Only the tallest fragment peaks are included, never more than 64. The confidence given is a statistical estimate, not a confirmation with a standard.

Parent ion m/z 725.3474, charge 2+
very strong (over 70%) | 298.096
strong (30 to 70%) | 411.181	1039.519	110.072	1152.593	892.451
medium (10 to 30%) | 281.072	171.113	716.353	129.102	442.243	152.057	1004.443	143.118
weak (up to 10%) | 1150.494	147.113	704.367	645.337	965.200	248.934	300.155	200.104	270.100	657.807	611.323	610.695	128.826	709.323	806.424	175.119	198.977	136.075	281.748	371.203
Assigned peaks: y1+ 147.113, y3+ 371.203, y4+ 442.243, y6+ 704.367, y8+ 892.451, y9+ 1039.519, y10+ 1152.593, y11++ 645.337, b2+ 298.096, b3+ 411.181, y1-H2O+ 129.102, a2+ 270.100, parent-H2O++ 716.353, internal VA-CO 143.118, internal VA 171.113, immonium H 110.072, immonium Y 136.075
Proposed sequence: C[Carbamidomethyl]HLFSTYVASHK
How sure: 99%
Modifications: carbamidomethylation on C1
Calculated mass: 1448.6871 Da
Protein: Golgi resident protein GCP60 (ACBD3, Q9H3P7)
Position in protein: 169-180
Protein's organism: Homo sapiens
Precursor neutral mass: 1448.680 Da
Stretches of unproven order: S5-T6, Y7-V8, S10-H11

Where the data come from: This one is from Homo sapiens. Experimental condition: run type: fraction series; strain: Hep3B; material: cells; health: hepatocellular carcinoma; method: Q Exactive, data-dependent LC-MS/MS; fraction: fraction 12. The technique used to fragment the peptides was HCD.